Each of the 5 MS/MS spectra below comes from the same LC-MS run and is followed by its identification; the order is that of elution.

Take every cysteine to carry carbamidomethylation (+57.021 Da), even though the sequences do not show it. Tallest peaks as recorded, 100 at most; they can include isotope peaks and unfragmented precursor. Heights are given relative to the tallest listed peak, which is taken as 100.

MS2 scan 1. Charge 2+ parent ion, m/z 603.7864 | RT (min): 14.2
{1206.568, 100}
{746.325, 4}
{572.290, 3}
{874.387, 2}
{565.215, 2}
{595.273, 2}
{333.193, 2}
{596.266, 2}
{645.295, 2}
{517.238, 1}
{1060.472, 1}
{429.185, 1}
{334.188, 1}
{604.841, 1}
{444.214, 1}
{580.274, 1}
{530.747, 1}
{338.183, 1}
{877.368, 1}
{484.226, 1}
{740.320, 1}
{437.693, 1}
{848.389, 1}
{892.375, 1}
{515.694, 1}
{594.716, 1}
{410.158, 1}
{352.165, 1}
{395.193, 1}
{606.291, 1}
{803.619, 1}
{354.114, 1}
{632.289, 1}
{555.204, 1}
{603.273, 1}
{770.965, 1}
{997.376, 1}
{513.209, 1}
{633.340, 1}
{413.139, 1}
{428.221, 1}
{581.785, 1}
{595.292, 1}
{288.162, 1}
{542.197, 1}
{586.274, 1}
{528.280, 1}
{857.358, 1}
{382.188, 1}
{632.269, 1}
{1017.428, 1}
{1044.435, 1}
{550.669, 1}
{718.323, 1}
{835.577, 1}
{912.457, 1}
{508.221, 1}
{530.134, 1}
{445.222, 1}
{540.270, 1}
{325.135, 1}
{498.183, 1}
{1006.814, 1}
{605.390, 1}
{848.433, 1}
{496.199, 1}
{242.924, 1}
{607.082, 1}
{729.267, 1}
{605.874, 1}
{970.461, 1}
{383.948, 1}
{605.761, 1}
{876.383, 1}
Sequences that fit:
- GRTEGMNQWK (0.90)
Bonds covered: 5 of 9
Source protein: NADP-dependent malic enzyme (CCNA_03663, A0A0H3CFK2)
Annotated peaks: 333.193 y2, 382.188 y6^2+, 429.185 b8-17^2+, 437.693 b8^2+, 444.214 b4, 595.273 parent-17^2+, 632.289 b6, 746.325 b7, 857.358 b8-17, 874.387 b8, 1060.472 b9, 1206.568 parent

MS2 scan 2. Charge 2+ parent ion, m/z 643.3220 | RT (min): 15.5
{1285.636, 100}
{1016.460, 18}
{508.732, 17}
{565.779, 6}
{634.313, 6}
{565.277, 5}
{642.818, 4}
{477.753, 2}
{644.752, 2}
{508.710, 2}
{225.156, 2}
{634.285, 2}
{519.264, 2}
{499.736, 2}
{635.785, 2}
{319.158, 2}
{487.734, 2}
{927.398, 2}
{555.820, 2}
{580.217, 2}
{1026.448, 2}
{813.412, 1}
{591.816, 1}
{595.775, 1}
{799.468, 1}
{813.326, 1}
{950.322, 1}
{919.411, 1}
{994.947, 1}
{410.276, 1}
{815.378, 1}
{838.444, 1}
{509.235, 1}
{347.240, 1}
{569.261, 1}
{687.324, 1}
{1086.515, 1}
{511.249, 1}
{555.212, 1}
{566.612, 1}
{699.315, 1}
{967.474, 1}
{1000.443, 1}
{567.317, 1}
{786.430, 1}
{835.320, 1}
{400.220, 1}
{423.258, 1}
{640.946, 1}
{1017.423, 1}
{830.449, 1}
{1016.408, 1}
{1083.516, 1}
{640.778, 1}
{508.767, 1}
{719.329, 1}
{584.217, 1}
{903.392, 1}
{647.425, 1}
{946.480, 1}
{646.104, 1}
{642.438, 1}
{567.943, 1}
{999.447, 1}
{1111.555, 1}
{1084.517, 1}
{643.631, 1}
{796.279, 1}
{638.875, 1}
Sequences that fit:
- GVLPAERDEDGK (0.90)
Bonds covered: 6 of 11
Source protein: Uncharacterized protein (CCNA_00484, A0A0H3C3U6)
Annotated peaks: 319.158 y3, 499.736 y9-18^2+, 508.732 y9^2+, 509.235 y9^2+ isotope, 565.277 y10^2+, 565.779 y10^2+ isotope, 567.317 b6, 634.313 parent-18^2+, 719.329 y6, 838.444 b8, 919.411 y8, 967.474 b9, 999.447 y9-17, 1016.460 y9, 1111.555 y10-18, 1285.636 parent

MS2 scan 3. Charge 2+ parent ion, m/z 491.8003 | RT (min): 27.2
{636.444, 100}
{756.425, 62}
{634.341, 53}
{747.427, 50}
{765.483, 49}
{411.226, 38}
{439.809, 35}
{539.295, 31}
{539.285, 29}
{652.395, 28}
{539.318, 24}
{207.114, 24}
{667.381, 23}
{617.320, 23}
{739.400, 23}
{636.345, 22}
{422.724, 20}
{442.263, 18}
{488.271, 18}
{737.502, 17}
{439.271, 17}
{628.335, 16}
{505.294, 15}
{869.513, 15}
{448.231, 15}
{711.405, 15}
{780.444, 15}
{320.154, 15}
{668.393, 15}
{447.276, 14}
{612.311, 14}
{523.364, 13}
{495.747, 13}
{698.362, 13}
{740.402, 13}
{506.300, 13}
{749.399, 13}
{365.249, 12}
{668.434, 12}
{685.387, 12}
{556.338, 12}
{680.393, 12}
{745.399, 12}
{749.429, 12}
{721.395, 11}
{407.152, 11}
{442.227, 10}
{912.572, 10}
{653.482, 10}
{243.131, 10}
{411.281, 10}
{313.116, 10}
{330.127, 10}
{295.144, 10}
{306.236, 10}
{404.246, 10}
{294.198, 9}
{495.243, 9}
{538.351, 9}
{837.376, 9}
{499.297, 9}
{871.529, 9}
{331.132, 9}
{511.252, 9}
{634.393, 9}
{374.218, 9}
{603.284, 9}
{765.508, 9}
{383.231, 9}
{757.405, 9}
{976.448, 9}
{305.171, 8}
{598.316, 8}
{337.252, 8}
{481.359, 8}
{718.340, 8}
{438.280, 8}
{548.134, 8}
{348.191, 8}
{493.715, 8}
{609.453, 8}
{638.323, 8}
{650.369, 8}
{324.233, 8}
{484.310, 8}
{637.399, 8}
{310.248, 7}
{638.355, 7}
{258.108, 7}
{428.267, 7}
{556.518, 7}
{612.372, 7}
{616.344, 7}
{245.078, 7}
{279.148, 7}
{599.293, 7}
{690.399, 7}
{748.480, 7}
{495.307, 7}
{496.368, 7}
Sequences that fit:
- LLKPALEQA (0.99)
Bonds covered: 7 of 8
Source protein: Conserved hypothetical membrane protein (CCNA_03520, A0A0H3CCG6)
Annotated peaks: 330.127 y3-17, 411.226 PALE internal, 438.280 b8-18^2+, 442.227 y4-18, 447.276 b8^2+, 523.364 b5, 539.285 PALEQ internal, 628.335 y6, 636.444 b6, 739.400 y7-17, 740.402 y7-17 isotope, 756.425 y7, 765.483 b7, 869.513 y8

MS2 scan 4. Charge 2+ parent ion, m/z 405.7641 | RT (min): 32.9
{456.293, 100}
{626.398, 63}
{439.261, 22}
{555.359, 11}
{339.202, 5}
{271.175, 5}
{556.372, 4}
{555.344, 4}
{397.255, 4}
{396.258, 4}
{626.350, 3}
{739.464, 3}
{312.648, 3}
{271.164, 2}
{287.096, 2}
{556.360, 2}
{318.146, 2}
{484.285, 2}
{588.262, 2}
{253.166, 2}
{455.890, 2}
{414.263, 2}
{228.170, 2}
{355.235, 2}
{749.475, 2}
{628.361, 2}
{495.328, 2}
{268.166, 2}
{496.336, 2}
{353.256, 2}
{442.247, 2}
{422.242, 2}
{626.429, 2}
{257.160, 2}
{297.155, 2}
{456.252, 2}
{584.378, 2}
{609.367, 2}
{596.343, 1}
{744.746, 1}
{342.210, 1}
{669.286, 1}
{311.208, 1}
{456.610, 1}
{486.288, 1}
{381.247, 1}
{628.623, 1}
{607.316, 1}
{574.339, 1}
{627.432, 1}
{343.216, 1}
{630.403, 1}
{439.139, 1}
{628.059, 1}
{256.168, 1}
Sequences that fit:
- ALAVPALR (0.90)
Bonds covered: 3 of 7
Source protein: MoxR-like ATPase (CCNA_00601, A0A0H3C7C5)
Annotated peaks: 228.170 a3, 256.168 b3, 268.166 AVP internal, 271.175 y2-17, 339.202 AVPA internal, 342.210 y3-17, 343.216 y3-17 isotope, 355.235 b4, 381.247 LAVP internal, 397.255 parent-17^2+, 439.261 y4-17, 456.293 y4, 555.359 y5, 556.360 y5 isotope, 609.367 y6-17, 626.398 y6

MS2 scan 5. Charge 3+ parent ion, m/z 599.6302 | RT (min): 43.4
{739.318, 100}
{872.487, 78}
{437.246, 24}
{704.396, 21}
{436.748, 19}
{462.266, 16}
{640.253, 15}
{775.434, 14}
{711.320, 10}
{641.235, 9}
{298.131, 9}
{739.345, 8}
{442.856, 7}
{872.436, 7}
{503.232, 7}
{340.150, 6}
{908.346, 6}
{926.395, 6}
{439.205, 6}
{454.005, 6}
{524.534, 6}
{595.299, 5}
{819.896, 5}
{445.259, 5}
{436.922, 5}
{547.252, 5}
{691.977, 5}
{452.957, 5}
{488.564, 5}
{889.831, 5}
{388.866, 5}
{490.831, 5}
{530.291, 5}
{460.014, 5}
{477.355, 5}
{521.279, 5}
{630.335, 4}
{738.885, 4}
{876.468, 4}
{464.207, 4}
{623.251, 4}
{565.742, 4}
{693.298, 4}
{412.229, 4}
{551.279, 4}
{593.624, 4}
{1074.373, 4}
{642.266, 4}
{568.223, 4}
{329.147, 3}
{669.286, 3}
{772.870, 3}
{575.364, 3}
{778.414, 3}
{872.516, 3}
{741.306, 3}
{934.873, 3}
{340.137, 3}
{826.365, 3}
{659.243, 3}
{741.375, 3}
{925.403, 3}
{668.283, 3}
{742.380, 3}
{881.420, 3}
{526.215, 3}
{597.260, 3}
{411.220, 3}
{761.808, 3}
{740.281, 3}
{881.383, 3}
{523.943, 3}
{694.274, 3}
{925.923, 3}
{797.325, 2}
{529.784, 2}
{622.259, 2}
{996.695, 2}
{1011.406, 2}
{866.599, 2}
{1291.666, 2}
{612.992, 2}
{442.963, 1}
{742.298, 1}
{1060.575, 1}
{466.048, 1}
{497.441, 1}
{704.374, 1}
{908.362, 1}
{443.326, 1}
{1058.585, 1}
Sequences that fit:
- AHMADNVWPAEIPAFK (0.99)
Bonds covered: 9 of 15
Source protein: 2-oxoglutarate-dependent ethylene/succinate-forming enzyme (CCNA_00200, A0A0H3C4P2)
Annotated peaks: 329.147 DNV internal, 340.150 b3, 436.748 y8^2+, 462.266 y4, 521.279 y9-17^2+, 526.215 b5, 529.784 y9^2+, 547.252 b10^2+, 575.364 y5, 593.624 parent-18^3+, 640.253 b6, 704.396 y6, 739.318 b7, 775.434 y7, 872.487 y8, 908.362 b8-17, 925.403 b8, 1058.585 y9

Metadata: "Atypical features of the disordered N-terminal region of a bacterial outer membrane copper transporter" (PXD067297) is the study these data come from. Source species: Caulobacter vibrioides NA1000. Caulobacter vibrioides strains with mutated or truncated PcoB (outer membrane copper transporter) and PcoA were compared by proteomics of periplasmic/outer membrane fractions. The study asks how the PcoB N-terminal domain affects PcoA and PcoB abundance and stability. Recorded for this sample: strain: NA1000; medium: PYE. Protease for the digest: trypsin. The mass spectrometer used for acquisition was timsTOF Pro.